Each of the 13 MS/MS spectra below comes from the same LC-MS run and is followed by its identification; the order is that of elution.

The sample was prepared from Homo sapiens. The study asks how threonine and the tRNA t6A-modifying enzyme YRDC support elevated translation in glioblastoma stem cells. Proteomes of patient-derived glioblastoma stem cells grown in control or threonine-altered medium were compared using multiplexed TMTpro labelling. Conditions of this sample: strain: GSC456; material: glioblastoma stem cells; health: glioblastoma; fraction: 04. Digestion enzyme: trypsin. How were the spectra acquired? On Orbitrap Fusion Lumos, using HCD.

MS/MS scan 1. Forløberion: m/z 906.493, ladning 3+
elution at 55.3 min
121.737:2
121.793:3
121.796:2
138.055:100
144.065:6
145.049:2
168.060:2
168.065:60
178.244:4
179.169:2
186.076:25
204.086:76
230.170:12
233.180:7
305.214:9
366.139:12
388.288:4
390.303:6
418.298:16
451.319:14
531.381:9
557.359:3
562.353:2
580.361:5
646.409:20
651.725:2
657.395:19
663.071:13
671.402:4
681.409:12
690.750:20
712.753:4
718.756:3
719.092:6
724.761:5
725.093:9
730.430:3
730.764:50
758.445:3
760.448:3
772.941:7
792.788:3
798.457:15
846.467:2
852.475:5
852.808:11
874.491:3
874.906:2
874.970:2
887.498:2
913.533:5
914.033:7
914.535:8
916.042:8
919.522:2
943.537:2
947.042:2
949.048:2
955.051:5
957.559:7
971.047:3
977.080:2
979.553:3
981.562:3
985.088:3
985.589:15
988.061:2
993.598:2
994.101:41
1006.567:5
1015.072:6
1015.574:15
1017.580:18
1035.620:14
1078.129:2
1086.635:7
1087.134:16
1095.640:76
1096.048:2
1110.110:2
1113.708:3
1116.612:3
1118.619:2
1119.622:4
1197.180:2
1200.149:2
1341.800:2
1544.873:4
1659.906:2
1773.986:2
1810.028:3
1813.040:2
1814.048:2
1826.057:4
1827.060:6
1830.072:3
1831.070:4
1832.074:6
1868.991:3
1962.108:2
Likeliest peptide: [TMTpro]-LIDNN[Glycan:HexNAc2Hex2]K[TMTpro]TEK[TMTpro] (90%)
Chemical formula: C97[13C]21H200N18[15N]6O46
Backbone bonds with an ion: 8 of 8
Organism: Homo sapiens
Order taken from the database: none
Peak assignments:
oxonium HexNAc fragment 138.055
oxonium HexNAc fragment 144.065
oxonium HexNAc-2H2O 168.065
oxonium HexNAc-H2O 186.076
oxonium HexNAc 204.086
cleaved tag 305.214
oxonium HexHexNAc 366.139
a1 390.303
b1 418.298
y1 451.319
b2 531.381
y4^2+ 557.359
y2-H2O 562.353
y2 580.361
b3 646.409
Y0^3+ 663.071
y6^2+ 671.402
y3 681.409
Y1^3+ 730.764
b4 760.448
Y2^3+ 798.457
Y3^3+ 852.475
Y3^3+ isotope 852.808
b5 874.491
Y0^2+ 994.101
Y1^2+ 1095.640
y4 1113.708
Y2^2+ 1197.180
y6 1341.800

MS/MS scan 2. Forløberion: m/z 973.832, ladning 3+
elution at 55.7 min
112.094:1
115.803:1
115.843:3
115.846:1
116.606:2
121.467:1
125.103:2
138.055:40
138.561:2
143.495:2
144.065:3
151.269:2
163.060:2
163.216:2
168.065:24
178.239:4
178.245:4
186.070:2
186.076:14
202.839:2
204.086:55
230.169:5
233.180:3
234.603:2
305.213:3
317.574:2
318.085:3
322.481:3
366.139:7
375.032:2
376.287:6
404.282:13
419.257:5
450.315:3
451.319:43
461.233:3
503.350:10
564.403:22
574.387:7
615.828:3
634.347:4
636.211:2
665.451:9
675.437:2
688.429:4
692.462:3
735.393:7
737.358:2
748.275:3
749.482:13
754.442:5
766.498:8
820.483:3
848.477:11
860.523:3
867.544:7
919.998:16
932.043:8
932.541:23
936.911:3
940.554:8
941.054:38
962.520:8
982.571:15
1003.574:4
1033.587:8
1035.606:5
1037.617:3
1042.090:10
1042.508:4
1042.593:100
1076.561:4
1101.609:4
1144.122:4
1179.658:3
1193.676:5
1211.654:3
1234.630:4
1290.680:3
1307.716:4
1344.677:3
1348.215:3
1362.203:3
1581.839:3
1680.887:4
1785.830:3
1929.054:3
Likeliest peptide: [TMTpro]-VVANGTGTQGQLK[TMTpro] with an N-glycan of about 1038 Da, composition not settled (90%)
Peak assignments:
oxonium HexNAc fragment 138.055
oxonium HexNAc fragment 144.065
oxonium HexNAc-2H2O 168.065
oxonium HexNAc-H2O 186.076
oxonium HexNAc 204.086
cleaved tag 305.213
oxonium HexHexNAc 366.139
a1 376.287
b1 404.282
y1 451.319
b2 503.350
y2 564.403
b3 574.387
y3-NH3 675.437
b4 688.429
y3 692.462
y4 749.482
Y0^2+ 941.054
y7 1035.606
Y1^2+ 1042.593
Y2^2+ 1144.122
y9 1193.676
y10 1307.716

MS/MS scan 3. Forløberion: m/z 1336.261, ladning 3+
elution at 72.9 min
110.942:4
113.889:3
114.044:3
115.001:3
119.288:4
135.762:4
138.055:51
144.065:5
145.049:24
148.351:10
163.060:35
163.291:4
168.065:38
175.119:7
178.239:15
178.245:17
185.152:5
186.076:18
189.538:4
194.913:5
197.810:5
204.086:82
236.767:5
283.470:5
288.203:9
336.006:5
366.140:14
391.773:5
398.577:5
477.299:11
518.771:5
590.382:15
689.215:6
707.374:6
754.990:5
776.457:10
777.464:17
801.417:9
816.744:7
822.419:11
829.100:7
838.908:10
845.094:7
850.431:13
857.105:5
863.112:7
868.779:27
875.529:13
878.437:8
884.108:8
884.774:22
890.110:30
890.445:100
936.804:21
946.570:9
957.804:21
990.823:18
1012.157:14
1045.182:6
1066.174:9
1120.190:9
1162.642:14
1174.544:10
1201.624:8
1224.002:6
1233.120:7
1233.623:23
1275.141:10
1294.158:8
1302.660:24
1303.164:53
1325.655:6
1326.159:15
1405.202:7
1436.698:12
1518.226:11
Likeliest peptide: [TMTpro]-TALWVATDHNM[Oxidation]DN[Glycan:HexNAc2Hex7]TSTVLR picked at isotope +1 (90%)
Chemical formula: C157[13C]7H266N30[15N]2O80S
Backbone bonds with an ion: 9 of 18
Organism: Homo sapiens
Order taken from the database: T1-A2, T7-D8, H9-N10, M11-V17
Peak assignments:
oxonium HexNAc fragment 138.055
oxonium HexNAc fragment 144.065
oxonium HexNAc-2H2O 168.065
y1 175.119
oxonium HexNAc-H2O 186.076
oxonium HexNAc 204.086
y2 288.203
oxonium HexHexNAc 366.140
b2 477.299
b3 590.382
b10^2+ 707.374
b4 776.457
b4 isotope 777.464
Y0^3+ 822.419
b5 875.529
Y1^3+ 890.110
Y1^3+ isotope 890.445
b6 946.570
Y2^3+ 957.804
b8 1162.642
Y0^2+ 1233.120
Y0^2+ isotope 1233.623

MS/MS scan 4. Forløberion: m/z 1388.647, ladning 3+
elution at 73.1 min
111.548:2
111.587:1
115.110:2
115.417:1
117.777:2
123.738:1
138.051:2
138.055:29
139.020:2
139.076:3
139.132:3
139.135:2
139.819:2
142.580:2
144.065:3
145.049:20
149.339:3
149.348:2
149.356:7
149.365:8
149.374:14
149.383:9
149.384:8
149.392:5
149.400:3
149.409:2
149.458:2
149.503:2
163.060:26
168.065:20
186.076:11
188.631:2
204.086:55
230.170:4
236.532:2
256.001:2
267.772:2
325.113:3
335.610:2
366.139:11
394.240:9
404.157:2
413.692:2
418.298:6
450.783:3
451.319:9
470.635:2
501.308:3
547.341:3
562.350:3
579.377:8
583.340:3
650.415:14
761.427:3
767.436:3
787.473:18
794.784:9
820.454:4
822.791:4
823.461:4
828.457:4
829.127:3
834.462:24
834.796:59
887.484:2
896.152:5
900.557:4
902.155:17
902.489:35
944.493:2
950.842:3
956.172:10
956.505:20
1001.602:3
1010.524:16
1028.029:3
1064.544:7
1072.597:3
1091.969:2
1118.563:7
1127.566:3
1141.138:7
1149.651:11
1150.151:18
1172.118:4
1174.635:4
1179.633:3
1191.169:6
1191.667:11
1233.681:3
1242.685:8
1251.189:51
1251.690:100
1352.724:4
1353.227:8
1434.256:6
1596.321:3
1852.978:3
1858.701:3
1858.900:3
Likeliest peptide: [TMTpro]-LEN[Glycan:HexNAc2Hex9]ITTGTYTIHAQK[TMTpro] picked at isotope +1 (90%)
Chemical formula: C160[13C]14H286N24[15N]4O86
Backbone bonds with an ion: 8 of 14
Order taken from the database: N3-Y9
Peak assignments:
oxonium HexNAc fragment 138.055
oxonium HexNAc fragment 144.065
oxonium HexNAc-2H2O 168.065
oxonium HexNAc-H2O 186.076
oxonium HexNAc 204.086
oxonium HexHexNAc 366.139
y4^2+ 394.240
b1 418.298
y5^2+ 450.783
y1 451.319
y6^2+ 501.308
b2 547.341
y2-NH3 562.350
y2 579.377
y3 650.415
y4 787.473
Y1^3+ 834.462
Y1^3+ isotope 834.796
y5 900.557
Y2^3+ 902.155
Y2^3+ isotope 902.489
Y3^3+ 956.172
Y3^3+ isotope 956.505
y6 1001.602
Y0^2+ 1149.651
Y0^2+ isotope 1150.151
Y1^2+ 1251.189
Y1^2+ isotope 1251.690
Y2^2+ 1352.724
Y2^2+ isotope 1353.227

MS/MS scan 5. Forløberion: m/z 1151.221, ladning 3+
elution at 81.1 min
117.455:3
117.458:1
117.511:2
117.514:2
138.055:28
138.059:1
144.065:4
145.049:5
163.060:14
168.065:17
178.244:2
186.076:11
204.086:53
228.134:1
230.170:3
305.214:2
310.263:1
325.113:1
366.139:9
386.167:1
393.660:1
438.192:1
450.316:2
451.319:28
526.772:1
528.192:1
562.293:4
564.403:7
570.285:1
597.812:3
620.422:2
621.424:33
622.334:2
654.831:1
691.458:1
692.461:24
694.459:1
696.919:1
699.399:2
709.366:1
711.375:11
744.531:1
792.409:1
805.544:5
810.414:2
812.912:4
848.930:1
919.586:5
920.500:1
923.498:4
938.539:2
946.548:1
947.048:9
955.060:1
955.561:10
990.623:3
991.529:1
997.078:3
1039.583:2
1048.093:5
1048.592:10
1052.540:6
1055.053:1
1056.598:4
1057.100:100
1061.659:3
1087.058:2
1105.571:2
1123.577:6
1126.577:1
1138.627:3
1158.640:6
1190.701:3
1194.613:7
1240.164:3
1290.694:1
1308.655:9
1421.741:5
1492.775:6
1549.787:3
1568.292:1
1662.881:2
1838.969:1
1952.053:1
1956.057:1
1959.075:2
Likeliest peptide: [TMTpro]-N[Glycan:HexNAc2Hex7]STIEAANLAGLK[TMTpro] picked at isotope +1 (90%)
Chemical formula: C129[13C]14H242N20[15N]4O71
Backbone bonds with an ion: 9 of 12
Organism: Homo sapiens
Order taken from the database: N1-I4
Peak assignments:
oxonium HexNAc fragment 138.055
oxonium HexNAc fragment 144.065
oxonium HexNAc-2H2O 168.065
oxonium HexNAc-H2O 186.076
oxonium HexNAc 204.086
int. NL 228.134
cleaved tag 305.214
oxonium HexHexNAc 366.139
int. EAAN 386.167
y1 451.319
oxonium Hex2HexNAc 528.192
y2 564.403
y3 621.424
y4 692.461
y5 805.544
y6 919.586
b6 920.500
Y0^2+ 955.561
y7 990.623
b7 991.529
Y1^2+ 1057.100
y8 1061.659
b8 1105.571
Y2^2+ 1158.640
y9 1190.701

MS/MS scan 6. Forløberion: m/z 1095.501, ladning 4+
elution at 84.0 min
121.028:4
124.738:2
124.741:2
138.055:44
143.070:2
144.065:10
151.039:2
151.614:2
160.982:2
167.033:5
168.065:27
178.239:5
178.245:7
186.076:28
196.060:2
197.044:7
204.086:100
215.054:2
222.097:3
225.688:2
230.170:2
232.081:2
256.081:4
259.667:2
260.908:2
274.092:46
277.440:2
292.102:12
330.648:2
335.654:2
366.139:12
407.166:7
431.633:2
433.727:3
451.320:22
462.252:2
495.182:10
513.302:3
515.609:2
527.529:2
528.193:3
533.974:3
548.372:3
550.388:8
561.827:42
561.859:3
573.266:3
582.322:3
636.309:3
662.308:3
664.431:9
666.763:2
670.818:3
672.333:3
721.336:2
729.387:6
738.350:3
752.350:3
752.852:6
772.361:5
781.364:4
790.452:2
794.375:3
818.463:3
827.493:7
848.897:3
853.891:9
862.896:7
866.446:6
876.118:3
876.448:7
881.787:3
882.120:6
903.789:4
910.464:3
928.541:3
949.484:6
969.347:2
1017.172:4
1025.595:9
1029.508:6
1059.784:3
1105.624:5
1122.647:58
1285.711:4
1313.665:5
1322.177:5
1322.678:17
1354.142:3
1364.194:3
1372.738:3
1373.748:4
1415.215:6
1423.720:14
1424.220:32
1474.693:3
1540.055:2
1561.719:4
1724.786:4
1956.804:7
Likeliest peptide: [TMTpro]-NYFHYNQSYPPTYNVK[TMTpro], glycosylated (about 1736 Da of glycan, composition uncertain) (90%)
Peak assignments:
oxonium HexNAc fragment 138.055
oxonium HexNAc fragment 144.065
oxonium HexNAc-2H2O 168.065
oxonium HexNAc-H2O 186.076
oxonium HexNAc 204.086
oxonium NeuAc-H2O 274.092
oxonium NeuAc 292.102
oxonium HexHexNAc 366.139
b4^2+ 433.727
y1 451.320
y6^2+ 513.302
oxonium Hex2HexNAc 528.193
y2 550.388
y7^2+ 561.827
int. PPTYN 573.266
b2 582.322
b7^2+ 636.309
y3 664.431
b8-H2O^2+ 670.818
int. PPTYNV 672.333
b3 729.387
b9-H2O^2+ 752.350
y4 827.493
b4 866.446
Y0^3+ 881.787
Y0^3+ isotope 882.120
y5 928.541
Y2^3+ 1017.172
y6 1025.595
b5 1029.508
y7-NH3 1105.624
y7 1122.647
y8 1285.711
Y0^2+ 1322.177
Y0^2+ isotope 1322.678
y9 1372.738
y9 isotope 1373.748
Y1^2+ 1423.720
Y1^2+ isotope 1424.220

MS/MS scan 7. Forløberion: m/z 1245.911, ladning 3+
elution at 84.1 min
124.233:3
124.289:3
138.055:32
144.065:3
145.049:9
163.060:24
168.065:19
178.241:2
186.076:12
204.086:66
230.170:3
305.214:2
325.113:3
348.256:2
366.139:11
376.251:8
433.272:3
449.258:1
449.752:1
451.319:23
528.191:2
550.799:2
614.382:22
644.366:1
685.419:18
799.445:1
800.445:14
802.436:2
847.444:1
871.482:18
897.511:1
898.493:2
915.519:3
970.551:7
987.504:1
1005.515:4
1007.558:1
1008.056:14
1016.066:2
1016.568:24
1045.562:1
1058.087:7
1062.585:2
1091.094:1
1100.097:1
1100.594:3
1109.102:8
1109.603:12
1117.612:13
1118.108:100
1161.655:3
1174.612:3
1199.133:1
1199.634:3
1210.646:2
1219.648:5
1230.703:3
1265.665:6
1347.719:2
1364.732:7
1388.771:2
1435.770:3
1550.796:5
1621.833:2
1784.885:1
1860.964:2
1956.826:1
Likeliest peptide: [TMTpro]-AGPN[Glycan:HexNAc2Hex8]GTLFVADAYK[TMTpro] picked at isotope +1 (90%)
Chemical formula: C145[13C]14H254N20[15N]4O76
Backbone bonds with an ion: 11 of 13
Organism: Homo sapiens
Order taken from the database: P3-N4, G5-T6
Peak assignments:
oxonium HexNAc fragment 138.055
oxonium HexNAc fragment 144.065
oxonium HexNAc-2H2O 168.065
oxonium HexNAc-H2O 186.076
oxonium HexNAc 204.086
cleaved tag 305.214
a1 348.256
oxonium HexHexNAc 366.139
b1 376.251
b2 433.272
y1 451.319
oxonium Hex2HexNAc 528.191
y7-NH3^2+ 550.799
y2 614.382
b4 644.366
y3 685.419
y4 800.445
b6 802.436
y5 871.482
b7-H2O 897.511
b7-NH3 898.493
b7 915.519
y6 970.551
Y0^2+ 1016.568
b8-NH3 1045.562
b8 1062.585
y7-NH3 1100.594
y7 1117.612
Y1^2+ 1118.108
b9 1161.655
Y2^2+ 1219.648
y8 1230.703
b11 1347.719
y10 1388.771

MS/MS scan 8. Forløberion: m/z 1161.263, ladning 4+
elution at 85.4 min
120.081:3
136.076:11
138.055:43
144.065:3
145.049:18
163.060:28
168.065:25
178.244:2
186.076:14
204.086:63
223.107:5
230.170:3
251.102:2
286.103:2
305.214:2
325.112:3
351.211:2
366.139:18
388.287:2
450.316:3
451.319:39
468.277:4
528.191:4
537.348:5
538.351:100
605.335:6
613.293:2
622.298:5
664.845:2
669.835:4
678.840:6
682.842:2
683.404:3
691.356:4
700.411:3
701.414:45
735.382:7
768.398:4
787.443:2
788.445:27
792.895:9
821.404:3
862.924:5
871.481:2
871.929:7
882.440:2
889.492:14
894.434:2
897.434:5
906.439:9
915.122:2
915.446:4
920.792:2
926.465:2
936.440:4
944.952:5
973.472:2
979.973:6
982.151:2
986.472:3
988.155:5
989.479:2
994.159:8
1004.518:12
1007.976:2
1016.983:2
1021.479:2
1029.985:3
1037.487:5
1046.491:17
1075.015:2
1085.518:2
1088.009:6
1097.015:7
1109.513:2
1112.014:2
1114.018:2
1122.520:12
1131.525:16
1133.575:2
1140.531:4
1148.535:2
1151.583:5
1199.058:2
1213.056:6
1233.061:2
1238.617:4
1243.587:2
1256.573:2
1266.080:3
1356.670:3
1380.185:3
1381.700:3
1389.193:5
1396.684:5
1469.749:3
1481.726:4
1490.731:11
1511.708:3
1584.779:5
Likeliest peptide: [TMTpro]-YHYN[Glycan:HexNAc2Hex9]GTLLDGTSFDTSYSK[TMTpro] (90%)
Chemical formula: C183[13C]14H303N27[15N]4O95
Backbone bonds with an ion: 14 of 18
Organism: Homo sapiens
Order taken from the database: G5-L8, G10-T11
Peak assignments:
immonium F 120.081
immonium Y 136.076
oxonium HexNAc fragment 138.055
oxonium HexNAc fragment 144.065
oxonium HexNAc-2H2O 168.065
oxonium HexNAc-H2O 186.076
oxonium HexNAc 204.086
int. SY-CO 223.107
int. SY 251.102
cleaved tag 305.214
y3^2+ 351.211
oxonium HexHexNAc 366.139
y1 451.319
b1 468.277
oxonium Hex2HexNAc 528.191
y2 538.351
b2 605.335
b9-NH3^2+ 682.842
y3-H2O 683.404
b9^2+ 691.356
y3 701.414
b3 768.398
y4 788.445
y5-H2O 871.481
b4 882.440
y5 889.492
Y0^3+ 926.465
b14-NH3^2+ 936.440
b14^2+ 944.952
b15-H2O^2+ 986.472
Y1^3+ 994.159
y6 1004.518
b16-H2O^2+ 1029.985
b17-NH3^2+ 1112.014
y7-H2O 1133.575
y7 1151.583
y8 1238.617
b9 1381.700
Y0^2+ 1389.193
y10 1396.684
Y1^2+ 1490.731
y11 1511.708

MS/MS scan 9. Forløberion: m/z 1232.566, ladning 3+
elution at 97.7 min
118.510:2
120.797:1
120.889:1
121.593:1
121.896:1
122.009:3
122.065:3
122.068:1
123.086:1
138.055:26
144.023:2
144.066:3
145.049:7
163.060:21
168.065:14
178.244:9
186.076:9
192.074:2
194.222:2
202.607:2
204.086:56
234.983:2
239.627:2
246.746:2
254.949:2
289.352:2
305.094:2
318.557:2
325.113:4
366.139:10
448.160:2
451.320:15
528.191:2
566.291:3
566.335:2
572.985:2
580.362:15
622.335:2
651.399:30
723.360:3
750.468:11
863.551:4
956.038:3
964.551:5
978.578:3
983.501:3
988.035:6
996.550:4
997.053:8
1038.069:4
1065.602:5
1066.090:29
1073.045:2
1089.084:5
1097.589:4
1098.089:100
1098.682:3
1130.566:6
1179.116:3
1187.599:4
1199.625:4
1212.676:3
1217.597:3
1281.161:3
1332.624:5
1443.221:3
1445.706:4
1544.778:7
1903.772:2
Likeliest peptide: [TMTpro]-N[Glycan:HexNAc2Hex8]M[Oxidation]TLFSDLVAEK[TMTpro] picked at isotope +1 (90%)
Chemical formula: C140[13C]14H254N18[15N]4O77S
Backbone bonds with an ion: 9 of 11
Organism: Homo sapiens
Order taken from the database: N1-M2, T3-L4
Peak assignments:
oxonium HexNAc fragment 138.055
oxonium HexNAc fragment 144.066
oxonium HexNAc-2H2O 168.065
oxonium HexNAc-H2O 186.076
oxonium HexNAc 204.086
oxonium HexHexNAc 366.139
y1 451.320
oxonium Hex2HexNAc 528.191
b2 566.291
y2 580.362
y3 651.399
y4 750.468
y5 863.551
y6 978.578
Y0^2+ 996.550
Y0^2+ isotope 997.053
y7 1065.602
Y1^2+ 1098.089
Y2^2+ 1199.625
y8 1212.676

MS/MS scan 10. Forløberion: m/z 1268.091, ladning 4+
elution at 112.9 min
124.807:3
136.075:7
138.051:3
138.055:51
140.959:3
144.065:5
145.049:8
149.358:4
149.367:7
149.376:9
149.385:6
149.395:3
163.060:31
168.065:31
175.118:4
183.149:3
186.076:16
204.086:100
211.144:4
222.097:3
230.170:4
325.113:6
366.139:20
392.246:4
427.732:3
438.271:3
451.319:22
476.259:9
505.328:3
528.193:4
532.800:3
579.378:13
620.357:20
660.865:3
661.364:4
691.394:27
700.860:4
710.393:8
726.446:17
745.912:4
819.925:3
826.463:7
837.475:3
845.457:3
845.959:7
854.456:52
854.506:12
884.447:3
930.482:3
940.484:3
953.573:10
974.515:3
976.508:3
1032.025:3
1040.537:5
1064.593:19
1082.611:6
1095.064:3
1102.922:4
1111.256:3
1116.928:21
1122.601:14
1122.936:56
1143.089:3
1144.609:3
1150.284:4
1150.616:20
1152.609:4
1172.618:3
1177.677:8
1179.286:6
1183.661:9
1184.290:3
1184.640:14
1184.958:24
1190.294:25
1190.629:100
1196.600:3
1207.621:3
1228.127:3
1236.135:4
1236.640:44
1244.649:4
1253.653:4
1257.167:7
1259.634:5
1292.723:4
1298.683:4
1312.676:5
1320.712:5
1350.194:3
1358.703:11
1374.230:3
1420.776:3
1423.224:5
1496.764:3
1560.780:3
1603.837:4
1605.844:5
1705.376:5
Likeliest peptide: [TMTpro]-SLDAYPILNQAQALENHTEVQFQK[TMTpro] plus an N-glycan near 1703 Da; its composition is open, taking the precursor as the M+1 isotope peak (90%)
Peak assignments:
immonium Y 136.075
oxonium HexNAc fragment 138.055
oxonium HexNAc fragment 144.065
oxonium HexNAc-2H2O 168.065
int. PI-CO 183.149
oxonium HexNAc-H2O 186.076
oxonium HexNAc 204.086
int. PI 211.144
oxonium HexHexNAc 366.139
b1 392.246
int. PILN 438.271
y1 451.319
b2 505.328
oxonium Hex2HexNAc 528.193
y6-H2O^2+ 532.800
y2 579.378
b3 620.357
y8^2+ 660.865
y8^2+ isotope 661.364
b4 691.394
y3 726.446
a5 826.463
y4-NH3 837.475
b5 854.456
y4 854.506
y5 953.573
b7 1064.593
y6 1082.611
y16^2+ 1095.064
Y0^3+ 1122.601
y17-NH3^2+ 1143.089
b8 1177.677
y7 1183.661
Y1^3+ 1190.294
Y1^3+ isotope 1190.629
y8 1320.712

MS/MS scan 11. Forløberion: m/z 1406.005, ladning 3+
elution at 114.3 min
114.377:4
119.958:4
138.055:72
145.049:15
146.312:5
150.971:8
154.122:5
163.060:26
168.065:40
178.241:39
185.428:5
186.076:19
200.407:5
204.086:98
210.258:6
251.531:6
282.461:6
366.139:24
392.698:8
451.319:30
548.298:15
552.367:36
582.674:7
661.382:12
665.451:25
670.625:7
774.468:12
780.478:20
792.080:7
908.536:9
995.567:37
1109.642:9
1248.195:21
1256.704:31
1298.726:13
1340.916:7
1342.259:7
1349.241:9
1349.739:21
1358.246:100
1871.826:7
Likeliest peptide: [TMTpro]-QDILN[Glycan:HexNAc2Hex8]NSLTTLSQDITK[TMTpro] picked at isotope +1 (90%)
Chemical formula: C160[13C]14H294N26[15N]4O87
Backbone bonds with an ion: 9 of 16
Organism: Homo sapiens
Order taken from the database: Q1-D2, N5-L11
Peak assignments:
oxonium HexNAc fragment 138.055
oxonium HexNAc-2H2O 168.065
oxonium HexNAc-H2O 186.076
oxonium HexNAc 204.086
oxonium HexHexNAc 366.139
y1 451.319
b2 548.298
y2 552.367
b3 661.382
y3 665.451
b4 774.468
y4 780.478
y5 908.536
y6 995.567
Y0^2+ 1256.704
Y1^2+ 1358.246

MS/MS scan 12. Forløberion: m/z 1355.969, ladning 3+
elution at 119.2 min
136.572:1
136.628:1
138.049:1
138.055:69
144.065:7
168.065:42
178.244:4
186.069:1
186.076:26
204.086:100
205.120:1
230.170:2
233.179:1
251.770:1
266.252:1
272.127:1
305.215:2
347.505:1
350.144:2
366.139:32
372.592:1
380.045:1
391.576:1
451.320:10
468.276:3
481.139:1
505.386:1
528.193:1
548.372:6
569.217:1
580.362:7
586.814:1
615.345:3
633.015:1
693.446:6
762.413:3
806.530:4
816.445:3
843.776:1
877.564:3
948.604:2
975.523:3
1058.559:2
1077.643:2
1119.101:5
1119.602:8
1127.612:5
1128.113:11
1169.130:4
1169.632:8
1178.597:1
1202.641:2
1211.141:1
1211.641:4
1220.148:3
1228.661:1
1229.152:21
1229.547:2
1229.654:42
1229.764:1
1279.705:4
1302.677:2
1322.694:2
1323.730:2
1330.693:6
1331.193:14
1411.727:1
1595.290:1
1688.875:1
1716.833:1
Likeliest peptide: [TMTpro]-YFFNVSDEAALLEK[TMTpro] plus an N-glycan near 1810 Da; its composition is open, taking the precursor as the M+2 isotope peak (90%)
Peak assignments:
oxonium HexNAc fragment 138.055
oxonium HexNAc fragment 144.065
oxonium HexNAc-2H2O 168.065
oxonium HexNAc-H2O 186.076
oxonium HexNAc 204.086
cleaved tag 305.215
oxonium HexHexNAc 366.139
y1 451.320
b1 468.276
oxonium Hex2HexNAc 528.193
y2 580.362
b2 615.345
y3 693.446
b3 762.413
y4 806.530
y5 877.564
y6 948.604
b5 975.523
y7 1077.643
Y0^2+ 1127.612
Y0^2+ isotope 1128.113
Y1^2+ 1229.152
Y1^2+ isotope 1229.654
y9 1279.705
Y2^2+ 1330.693
Y2^2+ isotope 1331.193
Y3^2+ 1411.727

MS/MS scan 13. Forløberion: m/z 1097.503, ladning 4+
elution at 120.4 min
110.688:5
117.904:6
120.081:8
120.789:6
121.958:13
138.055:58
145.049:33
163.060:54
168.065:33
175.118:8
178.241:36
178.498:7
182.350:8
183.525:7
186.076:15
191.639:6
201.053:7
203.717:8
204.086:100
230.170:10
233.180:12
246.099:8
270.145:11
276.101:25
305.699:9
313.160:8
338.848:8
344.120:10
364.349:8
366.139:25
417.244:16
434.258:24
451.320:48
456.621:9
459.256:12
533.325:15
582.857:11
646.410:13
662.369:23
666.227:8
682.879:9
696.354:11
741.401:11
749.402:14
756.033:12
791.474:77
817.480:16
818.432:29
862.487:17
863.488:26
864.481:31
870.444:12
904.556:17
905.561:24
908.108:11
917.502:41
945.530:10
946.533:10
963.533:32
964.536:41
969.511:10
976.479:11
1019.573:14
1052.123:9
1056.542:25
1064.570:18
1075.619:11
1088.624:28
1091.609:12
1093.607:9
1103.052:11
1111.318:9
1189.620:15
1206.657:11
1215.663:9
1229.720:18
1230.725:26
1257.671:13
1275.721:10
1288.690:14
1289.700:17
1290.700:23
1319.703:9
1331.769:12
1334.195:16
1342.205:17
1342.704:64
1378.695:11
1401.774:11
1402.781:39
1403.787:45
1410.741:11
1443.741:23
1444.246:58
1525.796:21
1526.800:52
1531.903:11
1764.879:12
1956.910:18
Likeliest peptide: [TMTpro]-DLNGNVFQDAVFN[Glycan:HexNAc2Hex8]QTVTVIER picked at isotope +1 (90%)
Chemical formula: C176[13C]7H294N32[15N]2O88
Backbone bonds with an ion: 10 of 20
Organism: Homo sapiens
Order taken from the database: D1-L2, N3-N5, Q8-A10, F12-N13, T15-V18, I19-E20
Peak assignments:
immonium F 120.081
oxonium HexNAc fragment 138.055
oxonium HexNAc-2H2O 168.065
y1 175.118
oxonium HexNAc-H2O 186.076
oxonium HexNAc 204.086
oxonium HexHexNAc 366.139
y3 417.244
b2 533.325
y7 817.480
b5 818.432
b6 917.502
y8 945.530
y8 isotope 946.533
b7 1064.570
y10-NH3 1189.620
y10 1206.657
y11-NH3 1288.690
y11-NH3 isotope 1289.700
y11-NH3 2nd isotope 1290.700
Y0^2+ 1342.205
Y0^2+ isotope 1342.704
b10 1378.695
Y1^2+ 1443.741
Y1^2+ isotope 1444.246